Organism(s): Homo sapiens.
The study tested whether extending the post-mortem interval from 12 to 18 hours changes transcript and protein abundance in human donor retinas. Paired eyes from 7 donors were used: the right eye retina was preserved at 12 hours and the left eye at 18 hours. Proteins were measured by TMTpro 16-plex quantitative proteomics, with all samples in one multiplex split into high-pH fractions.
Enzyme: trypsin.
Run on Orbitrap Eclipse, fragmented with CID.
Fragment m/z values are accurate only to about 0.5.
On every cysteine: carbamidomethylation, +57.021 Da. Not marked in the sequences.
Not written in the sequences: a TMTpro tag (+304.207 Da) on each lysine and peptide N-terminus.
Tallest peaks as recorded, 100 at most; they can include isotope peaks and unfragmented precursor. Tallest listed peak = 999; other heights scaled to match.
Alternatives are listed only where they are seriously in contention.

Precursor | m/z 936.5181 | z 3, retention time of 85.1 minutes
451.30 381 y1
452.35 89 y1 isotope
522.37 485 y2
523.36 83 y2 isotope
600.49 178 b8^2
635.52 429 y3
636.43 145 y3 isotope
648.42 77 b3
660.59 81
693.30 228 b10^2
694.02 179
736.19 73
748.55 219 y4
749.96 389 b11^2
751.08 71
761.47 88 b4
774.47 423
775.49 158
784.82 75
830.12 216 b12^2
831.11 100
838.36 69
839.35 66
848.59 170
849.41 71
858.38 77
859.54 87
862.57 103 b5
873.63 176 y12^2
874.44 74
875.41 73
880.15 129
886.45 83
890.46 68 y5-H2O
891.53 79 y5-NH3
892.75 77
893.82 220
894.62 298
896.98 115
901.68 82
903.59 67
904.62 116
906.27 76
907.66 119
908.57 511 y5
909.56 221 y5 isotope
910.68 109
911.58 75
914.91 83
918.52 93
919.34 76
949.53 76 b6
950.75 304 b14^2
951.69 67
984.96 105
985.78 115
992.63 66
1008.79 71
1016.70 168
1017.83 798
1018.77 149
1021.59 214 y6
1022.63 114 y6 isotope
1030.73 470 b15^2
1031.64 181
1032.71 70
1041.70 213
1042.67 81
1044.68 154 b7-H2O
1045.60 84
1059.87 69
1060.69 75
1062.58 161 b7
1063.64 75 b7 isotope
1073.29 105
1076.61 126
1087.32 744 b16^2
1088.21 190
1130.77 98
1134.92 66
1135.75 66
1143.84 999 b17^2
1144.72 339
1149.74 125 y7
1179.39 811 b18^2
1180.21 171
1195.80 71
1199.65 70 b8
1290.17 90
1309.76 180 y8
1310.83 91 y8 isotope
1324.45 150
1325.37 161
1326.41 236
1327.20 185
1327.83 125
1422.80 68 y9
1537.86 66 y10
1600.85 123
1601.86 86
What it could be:
1. TNQLTSIHADLCQLCLLAK, probability 0.99
Monoisotopic mass: 2806.5331 Da; Precursor error: -0.2 ppm; Matched intensity: 51%; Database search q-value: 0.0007; From protein: COP9 signalosome complex subunit 3 (COPS3, Q9UNS2); Protein's organism: Homo sapiens; Observed mass: 2806.532 Da; Specificity: one end was not made by the enzyme; Residues whose order the peaks leave open: T1-Q3